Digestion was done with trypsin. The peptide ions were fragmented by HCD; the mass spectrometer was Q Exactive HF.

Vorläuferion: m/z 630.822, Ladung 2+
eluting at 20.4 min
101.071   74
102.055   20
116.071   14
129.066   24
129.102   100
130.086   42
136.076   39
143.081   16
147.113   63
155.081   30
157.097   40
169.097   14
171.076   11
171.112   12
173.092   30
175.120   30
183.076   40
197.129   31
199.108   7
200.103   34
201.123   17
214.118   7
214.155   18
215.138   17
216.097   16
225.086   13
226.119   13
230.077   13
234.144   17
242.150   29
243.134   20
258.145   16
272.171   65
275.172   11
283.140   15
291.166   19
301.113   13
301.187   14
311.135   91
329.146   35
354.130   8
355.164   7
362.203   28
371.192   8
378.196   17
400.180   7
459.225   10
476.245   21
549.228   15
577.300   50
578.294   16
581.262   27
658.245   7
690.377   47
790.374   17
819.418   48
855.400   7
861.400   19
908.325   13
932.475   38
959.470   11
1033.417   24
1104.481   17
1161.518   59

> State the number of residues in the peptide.
It has 11 residues.

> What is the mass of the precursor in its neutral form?
Computed: 1259.629 Da. Method: (m/z − 1.00728) × 2.

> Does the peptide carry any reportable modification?
Nope.

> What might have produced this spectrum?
{"EAQLEITNSQK": "90%"}

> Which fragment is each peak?
101.071 imm(Q); 102.055 a1; 129.102 y1-H2O; 130.086 y1-NH3; 147.113 y1; 173.092 a2; 183.076 b2-H2O; 258.145 y2-NH3; 275.172 y2; 311.135 b3-H2O; 329.146 b3; 362.203 y3; 371.192 internal-QLE; 459.225 y4-NH3; 476.245 y4; 577.300 y5; 690.377 y6; 819.418 y7

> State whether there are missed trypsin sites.
Missed cleavages: none.

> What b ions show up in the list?
b3.

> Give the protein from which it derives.
ATP synthase subunit b', chloroplastic (atpF2, A0T0E8), residues 90 to 100.

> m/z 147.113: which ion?
m/z 147.113 is y1: the last residue (K), charge 1+.